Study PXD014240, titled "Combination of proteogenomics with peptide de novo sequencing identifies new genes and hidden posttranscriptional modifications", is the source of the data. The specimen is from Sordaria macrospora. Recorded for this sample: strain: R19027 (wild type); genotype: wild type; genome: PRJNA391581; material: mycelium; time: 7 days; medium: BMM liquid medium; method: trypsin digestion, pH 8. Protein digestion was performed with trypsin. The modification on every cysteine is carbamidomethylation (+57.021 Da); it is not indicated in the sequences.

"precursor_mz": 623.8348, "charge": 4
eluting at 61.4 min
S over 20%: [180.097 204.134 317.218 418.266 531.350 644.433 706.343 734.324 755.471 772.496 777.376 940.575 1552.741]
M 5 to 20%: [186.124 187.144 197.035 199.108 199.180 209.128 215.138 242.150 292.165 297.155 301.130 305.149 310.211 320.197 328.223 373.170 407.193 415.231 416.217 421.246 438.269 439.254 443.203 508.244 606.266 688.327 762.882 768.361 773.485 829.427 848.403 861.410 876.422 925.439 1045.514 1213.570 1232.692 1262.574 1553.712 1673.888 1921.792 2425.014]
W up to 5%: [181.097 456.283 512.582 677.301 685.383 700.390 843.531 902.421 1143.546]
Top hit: YKDTPTLGFTHYQPAQLITIGK (prob. 99%)
Mods: none
Molecular formula: C116H178N28O33
Theoretical neutral mass: 2491.3111 Da
Precursor mass error: -0.4 ppm
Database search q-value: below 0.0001
Source protein: Adenylosuccinate lyase (SMACR_05360, A0A8S8ZNG2)
Protein positions: 145-166
Species: Sordaria macrospora
Order not shown by the fragments: Y1-K2, P5-T6, G8-Q13, G21-K22
Assignments: [(1552.741, "b13"), (418.266, "y4"), (644.433, "y6"), (204.134, "y2"), (531.350, "y5"), (772.496, "y7"), (706.343, "b6"), (317.218, "y3"), (755.471, "y7-NH3"), (940.575, "y9"), (688.327, "b6-H2O"), (297.155, "int QPA"), (187.144, "int TL-CO"), (186.124, "y2-H2O"), (292.165, "b2"), (310.211, "int LIT-H2O"), (407.193, "b3"), (768.361, "b13-NH3++"), (215.138, "int TL"), (1673.888, "y15"), (508.244, "b4"), (328.223, "int LIT"), (199.108, "int TP"), (242.150, "int QL"), (443.203, "int GFTH"), (301.130, "int HY"), (843.531, "y8"), (181.097, "int TP-H2O"), (456.283, "int QLIT")]